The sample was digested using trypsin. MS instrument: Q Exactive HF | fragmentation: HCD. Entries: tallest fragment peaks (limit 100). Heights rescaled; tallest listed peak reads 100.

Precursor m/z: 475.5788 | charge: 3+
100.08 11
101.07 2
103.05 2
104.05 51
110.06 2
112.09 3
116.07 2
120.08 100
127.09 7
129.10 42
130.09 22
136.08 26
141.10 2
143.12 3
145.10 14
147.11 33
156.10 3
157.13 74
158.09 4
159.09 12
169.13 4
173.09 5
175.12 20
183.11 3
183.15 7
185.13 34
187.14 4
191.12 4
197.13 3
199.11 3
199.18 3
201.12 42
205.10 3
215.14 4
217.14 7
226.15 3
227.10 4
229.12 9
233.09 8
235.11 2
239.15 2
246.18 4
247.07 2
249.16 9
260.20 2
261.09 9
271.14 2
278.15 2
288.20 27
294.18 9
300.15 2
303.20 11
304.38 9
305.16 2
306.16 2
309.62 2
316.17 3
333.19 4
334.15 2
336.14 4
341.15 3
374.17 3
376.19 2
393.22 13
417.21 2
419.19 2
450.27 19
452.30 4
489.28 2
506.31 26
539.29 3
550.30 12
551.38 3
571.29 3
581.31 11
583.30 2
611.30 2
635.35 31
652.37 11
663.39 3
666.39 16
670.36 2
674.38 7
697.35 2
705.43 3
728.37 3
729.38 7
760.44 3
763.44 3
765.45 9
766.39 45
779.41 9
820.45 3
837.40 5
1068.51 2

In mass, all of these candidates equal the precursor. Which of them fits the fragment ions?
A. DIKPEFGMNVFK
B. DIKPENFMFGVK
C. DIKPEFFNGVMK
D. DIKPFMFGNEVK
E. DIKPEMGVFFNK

Answer: B
In terms of matched b and y ions, the counts are 6 for A, 10 for B, 5 for C, 4 for D and 5 for E.

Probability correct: 99%
Explained peaks: {"104.05": "immonium M", "120.08": "immonium F", "129.10": "y(1)-18", "130.09": "y(1)-17", "147.11": "y(1)", "201.12": "a(2)", "229.12": "b(2)", "246.18": "y(2)", "303.20": "y(3)", "336.14": "internal MFG", "341.15": "internal PEN", "450.27": "y(4)", "581.31": "y(5)", "583.30": "b(5)", "697.35": "b(6)", "728.37": "y(6)", "1068.51": "y(9)"}